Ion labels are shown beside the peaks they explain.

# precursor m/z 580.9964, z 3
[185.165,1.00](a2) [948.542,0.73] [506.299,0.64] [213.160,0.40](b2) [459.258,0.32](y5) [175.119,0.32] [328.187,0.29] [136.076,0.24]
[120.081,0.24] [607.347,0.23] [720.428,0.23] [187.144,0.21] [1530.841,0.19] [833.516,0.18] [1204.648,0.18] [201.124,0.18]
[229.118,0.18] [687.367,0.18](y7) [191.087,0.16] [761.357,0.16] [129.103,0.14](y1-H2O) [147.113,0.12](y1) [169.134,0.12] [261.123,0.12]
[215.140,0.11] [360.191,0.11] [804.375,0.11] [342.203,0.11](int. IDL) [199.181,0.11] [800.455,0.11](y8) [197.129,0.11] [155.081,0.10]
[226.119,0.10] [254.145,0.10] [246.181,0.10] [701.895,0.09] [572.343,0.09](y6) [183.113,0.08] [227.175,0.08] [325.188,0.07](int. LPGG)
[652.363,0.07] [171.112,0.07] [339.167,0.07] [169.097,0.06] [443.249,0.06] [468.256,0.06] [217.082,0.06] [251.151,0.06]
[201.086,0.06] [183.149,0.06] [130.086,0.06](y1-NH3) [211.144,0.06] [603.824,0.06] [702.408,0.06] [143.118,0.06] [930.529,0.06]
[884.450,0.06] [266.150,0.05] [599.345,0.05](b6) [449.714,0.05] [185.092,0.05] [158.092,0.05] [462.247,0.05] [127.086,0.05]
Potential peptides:
#1 IVITGDITQIDLPGGTK, probability 90%
Modifications: none; Precursor mass error: +0.3 ppm; Cleavages seen: 7 of 16; Source protein: PhoH-like protein (ybeZ2, A0ABY3Z6W7); Residues: 270-286; Taxon: Streptomyces rimosus

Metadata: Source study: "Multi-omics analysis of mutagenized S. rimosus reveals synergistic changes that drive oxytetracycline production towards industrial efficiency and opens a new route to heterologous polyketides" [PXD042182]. The sample is from Streptomyces rimosus subsp. rimosus. Sample details: material: cells. Proteolysis was carried out with trypsin. MS/MS acquired on Q Exactive HF. Fragments with a clear isotope pattern were recalculated as singly charged ions.